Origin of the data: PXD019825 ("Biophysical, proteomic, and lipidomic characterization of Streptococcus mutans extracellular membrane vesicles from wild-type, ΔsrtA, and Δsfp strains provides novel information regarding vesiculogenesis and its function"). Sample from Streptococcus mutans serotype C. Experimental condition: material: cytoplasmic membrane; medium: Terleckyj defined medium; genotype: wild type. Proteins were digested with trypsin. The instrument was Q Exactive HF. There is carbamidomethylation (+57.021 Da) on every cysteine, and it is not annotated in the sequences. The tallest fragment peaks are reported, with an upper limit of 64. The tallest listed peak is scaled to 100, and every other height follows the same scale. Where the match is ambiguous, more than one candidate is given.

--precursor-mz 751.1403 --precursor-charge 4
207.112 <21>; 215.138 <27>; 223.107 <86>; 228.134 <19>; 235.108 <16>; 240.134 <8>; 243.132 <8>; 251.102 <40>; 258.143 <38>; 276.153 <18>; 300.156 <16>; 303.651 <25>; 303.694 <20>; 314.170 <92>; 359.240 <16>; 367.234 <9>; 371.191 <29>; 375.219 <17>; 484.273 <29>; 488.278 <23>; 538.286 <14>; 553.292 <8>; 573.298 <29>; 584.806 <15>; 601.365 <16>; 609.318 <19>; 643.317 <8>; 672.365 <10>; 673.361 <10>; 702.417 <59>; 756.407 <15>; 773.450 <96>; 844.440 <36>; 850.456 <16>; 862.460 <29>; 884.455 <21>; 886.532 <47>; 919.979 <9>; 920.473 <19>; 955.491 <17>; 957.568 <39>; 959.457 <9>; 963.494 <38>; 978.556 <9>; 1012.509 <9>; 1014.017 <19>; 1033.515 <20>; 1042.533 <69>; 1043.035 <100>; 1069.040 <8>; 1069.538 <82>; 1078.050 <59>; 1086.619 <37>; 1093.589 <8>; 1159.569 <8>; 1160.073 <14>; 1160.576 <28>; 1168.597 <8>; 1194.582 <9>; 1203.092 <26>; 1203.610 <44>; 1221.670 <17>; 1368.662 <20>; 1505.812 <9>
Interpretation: IAEIGISYAGTSDFANGLKDKLQAYVEK [near certain, 99%]
PTMs: none
Precursor mass error: -4.1 ppm
Share of listed intensity explained: 50%
Backbone bonds with an ion: 19 of 27
Organism: Streptococcus mutans
Observed mass: 3000.532 Da
Residues the ladder does not order: I1-E3, I4-G5, F14-A15, N16-L18, L22-Q23, E27-K28
Fragment ions:
258.143  y2-H2O
276.153  y2
300.156  int EIG
314.170  b3
371.191  int AEIG
375.219  y3
484.273  b5
538.286  y4
609.318  y5
850.456  y7
862.460  y15(2+)
919.979  y16(2+)
920.473  y16(2+) M+1
963.494  y17(2+)
978.556  y8
1012.509  b20(2+)
1014.017  y18(2+)
1033.515  y19-H2O(2+)
1042.533  y19(2+)
1043.035  y19(2+) M+1
1069.040  y20-H2O(2+)
1069.538  y20-NH3(2+)
1078.050  y20(2+)
1093.589  y9
1159.569  y21(2+)
1160.073  y21(2+) M+1
1160.576  y21(2+) M+2
1194.582  y22-NH3(2+)
1203.092  y22(2+)
1221.670  y10
1505.812  y13
Looks chimeric with: SFTGHLLGAAGGVEAIATIEAIR, 3+, precursor 752.08. Ions: b2 235.108, y3 359.240, y4 488.278, y5 601.365, b6 643.317, y7 773.450, b9 884.455, y8 886.532, b10 955.491, y9 957.568, b13 1168.597